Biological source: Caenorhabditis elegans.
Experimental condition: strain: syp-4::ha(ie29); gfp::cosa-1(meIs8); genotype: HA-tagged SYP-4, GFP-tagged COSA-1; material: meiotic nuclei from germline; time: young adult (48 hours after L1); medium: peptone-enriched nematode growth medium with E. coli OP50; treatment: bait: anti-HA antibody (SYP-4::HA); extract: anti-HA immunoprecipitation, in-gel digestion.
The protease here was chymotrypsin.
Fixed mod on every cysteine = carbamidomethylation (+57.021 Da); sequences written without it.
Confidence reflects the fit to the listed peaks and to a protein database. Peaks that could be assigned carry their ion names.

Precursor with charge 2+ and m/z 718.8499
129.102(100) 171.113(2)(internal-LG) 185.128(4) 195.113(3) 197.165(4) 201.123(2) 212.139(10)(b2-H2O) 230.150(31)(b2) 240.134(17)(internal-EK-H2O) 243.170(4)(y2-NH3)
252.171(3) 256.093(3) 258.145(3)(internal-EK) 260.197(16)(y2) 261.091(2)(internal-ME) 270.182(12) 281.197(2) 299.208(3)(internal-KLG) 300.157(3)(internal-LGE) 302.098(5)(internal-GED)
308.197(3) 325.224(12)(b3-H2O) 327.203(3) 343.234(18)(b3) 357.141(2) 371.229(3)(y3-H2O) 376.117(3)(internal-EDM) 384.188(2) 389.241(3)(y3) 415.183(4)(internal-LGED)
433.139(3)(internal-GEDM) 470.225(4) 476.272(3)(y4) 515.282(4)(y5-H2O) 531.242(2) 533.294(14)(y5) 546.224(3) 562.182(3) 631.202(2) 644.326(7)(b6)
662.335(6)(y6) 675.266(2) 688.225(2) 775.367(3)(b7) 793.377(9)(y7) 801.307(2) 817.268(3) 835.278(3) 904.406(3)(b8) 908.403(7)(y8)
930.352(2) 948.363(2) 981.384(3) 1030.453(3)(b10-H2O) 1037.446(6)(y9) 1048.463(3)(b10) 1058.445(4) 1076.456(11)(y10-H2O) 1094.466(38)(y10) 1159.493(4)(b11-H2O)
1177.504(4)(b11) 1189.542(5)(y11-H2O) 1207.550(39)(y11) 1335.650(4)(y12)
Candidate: TKLGEDMEGSEKL [99%]
Modifications: none
Monoisotopic mass: 1435.6865 Da
Precursor mass error: -0.8 ppm
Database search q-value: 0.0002
From protein: Large ribosomal subunit protein uL24m (mrpl-24, P91353)
Organism: Caenorhabditis elegans
Measured neutral mass: 1435.685 Da
Residues the ladder does not order: K12-L13